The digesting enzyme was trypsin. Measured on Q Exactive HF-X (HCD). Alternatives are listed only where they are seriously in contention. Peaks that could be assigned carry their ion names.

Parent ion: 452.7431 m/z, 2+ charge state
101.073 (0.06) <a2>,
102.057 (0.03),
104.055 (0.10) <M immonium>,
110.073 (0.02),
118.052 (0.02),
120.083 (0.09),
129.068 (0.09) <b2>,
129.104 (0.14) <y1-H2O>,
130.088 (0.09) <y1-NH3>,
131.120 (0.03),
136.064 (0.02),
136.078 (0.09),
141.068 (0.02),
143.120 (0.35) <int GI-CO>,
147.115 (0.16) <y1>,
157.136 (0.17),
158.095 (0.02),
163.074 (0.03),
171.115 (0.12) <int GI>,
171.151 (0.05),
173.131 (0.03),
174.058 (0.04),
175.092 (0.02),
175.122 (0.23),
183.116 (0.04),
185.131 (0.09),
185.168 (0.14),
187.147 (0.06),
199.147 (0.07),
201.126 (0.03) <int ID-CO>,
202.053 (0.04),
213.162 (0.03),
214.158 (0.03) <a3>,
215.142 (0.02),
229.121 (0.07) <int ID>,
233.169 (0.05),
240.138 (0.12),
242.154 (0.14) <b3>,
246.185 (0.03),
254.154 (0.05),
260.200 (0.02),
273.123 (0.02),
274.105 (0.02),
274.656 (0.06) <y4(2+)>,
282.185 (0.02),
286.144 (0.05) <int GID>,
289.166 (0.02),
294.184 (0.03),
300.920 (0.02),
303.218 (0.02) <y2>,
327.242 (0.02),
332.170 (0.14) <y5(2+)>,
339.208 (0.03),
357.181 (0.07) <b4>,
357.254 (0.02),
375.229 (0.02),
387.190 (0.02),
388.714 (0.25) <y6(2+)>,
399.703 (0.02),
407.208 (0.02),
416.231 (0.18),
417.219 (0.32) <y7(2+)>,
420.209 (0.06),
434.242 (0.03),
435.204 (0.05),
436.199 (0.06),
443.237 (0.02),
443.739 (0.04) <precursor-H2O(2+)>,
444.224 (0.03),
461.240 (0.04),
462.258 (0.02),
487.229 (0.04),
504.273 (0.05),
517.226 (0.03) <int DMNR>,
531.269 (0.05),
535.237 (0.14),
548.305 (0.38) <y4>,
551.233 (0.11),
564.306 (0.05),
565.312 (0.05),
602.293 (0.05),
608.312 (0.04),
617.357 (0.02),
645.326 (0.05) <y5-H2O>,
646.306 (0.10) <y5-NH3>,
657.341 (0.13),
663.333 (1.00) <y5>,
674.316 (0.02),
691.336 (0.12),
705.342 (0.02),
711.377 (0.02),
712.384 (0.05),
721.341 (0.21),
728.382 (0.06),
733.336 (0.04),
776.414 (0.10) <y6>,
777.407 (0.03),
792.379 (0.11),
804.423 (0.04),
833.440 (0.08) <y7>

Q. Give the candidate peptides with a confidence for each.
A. AGIDMNRK
Est. probability: 99%
Could also be: n/a

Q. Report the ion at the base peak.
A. The signal at m/z 663.333 is annotated y5: the last 5 residues (DMNRK), charge 1+.

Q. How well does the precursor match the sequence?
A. Theoretical m/z 452.7371; mass error +13.3 ppm.

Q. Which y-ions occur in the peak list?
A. y1, y2, y4, y5, y6 and y7.

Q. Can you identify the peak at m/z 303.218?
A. m/z 303.218 is labelled y2, which refers to the last 2 residues (RK), charge 1+.